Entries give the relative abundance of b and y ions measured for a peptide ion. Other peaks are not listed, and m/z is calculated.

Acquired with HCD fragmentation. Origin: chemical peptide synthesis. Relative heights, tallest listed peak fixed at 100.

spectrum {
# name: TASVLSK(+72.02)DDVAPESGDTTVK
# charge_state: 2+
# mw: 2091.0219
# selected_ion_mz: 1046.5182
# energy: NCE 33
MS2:
147.113 4 [y(1)], 173.092 16 [b(2)], 260.124 18 [b(3)], 347.229 7 [y(3)], 359.193 11 [b(4)], 448.277 14 [y(4)], 472.277 6 [b(5)], 620.325 7 [y(6)],
707.357 24 [y(7)], 933.452 100 [y(9)], 989.479 3 [b(9)], 1004.490 57 [y(10)], 1103.558 13 [y(11)], 1218.585 18 [y(12)], 1333.612 28 [y(13)], 1533.728 12 [y(14)],
1620.760 21 [y(15)], 1733.844 7 [y(16)]
}

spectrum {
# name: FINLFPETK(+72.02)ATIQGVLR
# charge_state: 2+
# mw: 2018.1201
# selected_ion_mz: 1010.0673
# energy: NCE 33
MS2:
175.119 6 [y(1)], 261.160 14 [b(2)], 288.203 2 [y(2)], 375.203 57 [b(3)], 444.293 4 [y(4)], 488.287 9 [b(4)], 572.352 3 [y(5)], 635.355 2 [b(5)],
685.436 2 [y(6)], 692.893 5 [y(12) 2+], 766.428 1 [y(13) 2+], 786.483 5 [y(7)], 857.520 9 [y(8)], 1057.636 5 [y(9)], 1158.684 9 [y(10)], 1287.727 6 [y(11)],
1384.779 100 [y(12)], 1531.848 16 [y(13)], 1644.932 2 [y(14)], 1758.975 2 [y(15)]
}

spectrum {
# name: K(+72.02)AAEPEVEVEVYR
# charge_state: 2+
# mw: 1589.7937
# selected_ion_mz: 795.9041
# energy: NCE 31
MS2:
175.119 46 [y(1)], 272.160 50 [b(2)], 343.198 86 [b(3)], 437.251 4 [y(3)], 463.727 3 [b(8) 2+], 472.240 12 [b(4)], 560.288 20 [y(9) 2+], 566.293 8 [y(4)],
627.317 1 [b(11) 2+], 660.328 6 [y(11) 2+], 665.362 86 [y(5)], 794.404 13 [y(6)], 797.404 100 [b(7)], 893.473 25 [y(7)], 926.447 3 [b(8)], 1022.515 2 [y(8)],
1119.568 92 [y(9)], 1248.611 8 [y(10)], 1319.648 23 [y(11)], 1390.685 2 [y(12)]
}

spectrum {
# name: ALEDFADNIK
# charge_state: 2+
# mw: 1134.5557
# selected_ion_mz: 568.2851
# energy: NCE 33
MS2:
147.113 12 [y(1)], 185.128 62 [b(2)], 260.197 7 [y(2)], 314.171 4 [b(3)], 354.190 5 [y(6) 2+], 374.240 22 [y(3)], 429.198 4 [b(4)], 489.267 29 [y(4)],
532.767 1 [y(9) 2+], 560.304 45 [y(5)], 576.266 1 [b(5)], 707.372 45 [y(6)], 822.399 70 [y(7)], 951.442 100 [y(8)], 989.457 8 [b(9)], 1064.526 3 [y(9)]
}

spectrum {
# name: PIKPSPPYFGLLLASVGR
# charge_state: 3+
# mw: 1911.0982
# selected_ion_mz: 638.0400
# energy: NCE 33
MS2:
175.119 9 [y(1)], 211.144 9 [b(2)], 232.140 6 [y(2)], 301.685 4 [y(6) 2+], 310.692 4 [b(6) 2+], 331.209 8 [y(3)], 339.239 6 [b(3)], 359.218 8 [b(7) 2+],
418.241 36 [y(4)], 436.292 2 [b(4)], 440.750 4 [b(8) 2+], 489.278 91 [y(5)], 514.284 3 [b(9) 2+], 523.324 5 [b(5)], 542.795 12 [b(10) 2+], 599.337 7 [b(11) 2+],
602.362 100 [y(6)], 620.377 5 [b(6)], 695.398 10 [y(13) 2+], 715.446 56 [y(7)], 828.530 11 [y(8)], 851.488 3 [y(16) 2+], 880.493 8 [b(8)], 885.552 39 [y(9)],
1027.561 3 [b(9)], 1032.620 20 [y(10)], 1084.583 22 [b(10)], 1195.683 5 [y(11)], 1197.667 18 [b(11)], 1292.736 5 [y(12)], 1310.751 5 [b(12)], 1389.789 1 [y(13)]
}

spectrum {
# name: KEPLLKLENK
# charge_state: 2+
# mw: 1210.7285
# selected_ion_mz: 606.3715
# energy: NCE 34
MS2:
147.113 26 [y(1)], 258.145 77 [b(2)], 261.156 17 [y(2)], 355.198 100 [b(3)], 390.198 39 [y(3)], 468.282 21 [b(4)], 503.282 42 [y(4)], 581.366 8 [b(5)]
}

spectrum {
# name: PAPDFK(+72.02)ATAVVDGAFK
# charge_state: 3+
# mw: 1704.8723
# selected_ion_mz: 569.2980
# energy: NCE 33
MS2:
147.113 22 [y(1)], 169.097 41 [b(2)], 183.113 3 [y(3) 2+], 266.150 2 [b(3)], 294.181 41 [y(2)], 364.684 33 [b(6) 2+], 365.218 10 [y(3)], 381.177 16 [b(4)],
400.203 5 [b(7) 2+], 422.240 63 [y(4)], 450.727 7 [b(8) 2+], 528.245 32 [b(5)], 537.267 64 [y(5)], 636.335 100 [y(6)], 728.361 35 [b(6)], 735.404 89 [y(7)],
769.398 2 [y(14) 2+], 799.398 19 [b(7)], 806.441 58 [y(8)], 900.446 5 [b(8)], 907.488 44 [y(9)], 971.483 7 [b(9)], 978.525 32 [y(10)], 1070.552 3 [b(10)]
}

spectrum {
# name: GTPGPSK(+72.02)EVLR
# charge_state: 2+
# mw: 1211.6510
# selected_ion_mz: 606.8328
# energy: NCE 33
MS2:
159.076 3 [b(2)], 175.119 11 [y(1)], 256.129 1 [b(3)], 288.203 2 [y(2)], 313.151 1 [b(4)], 387.271 4 [y(3)], 450.761 35 [y(7) 2+], 479.272 12 [y(8) 2+],
497.235 1 [b(6)], 516.314 6 [y(4)], 527.798 100 [y(9) 2+], 578.322 1 [y(10) 2+], 716.430 6 [y(5)], 803.462 10 [y(6)], 900.515 24 [y(7)], 957.536 36 [y(8)],
1054.589 17 [y(9)]
}

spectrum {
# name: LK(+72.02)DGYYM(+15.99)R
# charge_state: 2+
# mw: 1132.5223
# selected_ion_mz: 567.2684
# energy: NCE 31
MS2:
175.119 100 [y(1)], 314.207 18 [b(2)], 322.154 7 [y(2)], 429.234 8 [b(3)], 485.218 7 [y(3)], 510.726 7 [y(7) 2+], 648.281 6 [y(4)], 705.302 12 [y(5)],
820.329 53 [y(6)], 1020.445 10 [y(7)]
}

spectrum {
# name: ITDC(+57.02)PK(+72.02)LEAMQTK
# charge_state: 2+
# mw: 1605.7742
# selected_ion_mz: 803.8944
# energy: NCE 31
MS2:
147.113 28 [y(1)], 215.139 49 [b(2)], 248.160 16 [y(2)], 330.166 33 [b(3)], 354.173 1 [y(6) 2+], 376.219 14 [y(3)], 507.260 18 [y(4)], 559.300 79 [y(9) 2+],
578.297 46 [y(5)], 587.249 3 [b(5)], 696.828 12 [y(11) 2+], 707.339 30 [y(6)], 730.842 1 [b(12) 2+], 787.365 1 [b(6)], 820.423 28 [y(7)], 1020.539 9 [y(8)],
1029.492 1 [b(8)], 1100.529 4 [b(9)], 1117.592 100 [y(9)], 1277.623 1 [y(10)], 1359.628 1 [b(11)]
}

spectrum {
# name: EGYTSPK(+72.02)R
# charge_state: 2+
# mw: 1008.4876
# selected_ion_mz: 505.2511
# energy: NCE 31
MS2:
175.119 50 [y(1)], 187.071 21 [b(2)], 280.164 10 [y(4) 2+], 330.687 1 [y(5) 2+], 350.135 9 [b(3)], 375.235 7 [y(2)], 412.219 1 [y(6) 2+], 451.182 4 [b(4)],
472.288 100 [y(3)], 559.320 81 [y(4)], 660.367 68 [y(5)], 823.431 11 [y(6)], 835.383 1 [b(7)], 880.452 6 [y(7)]
}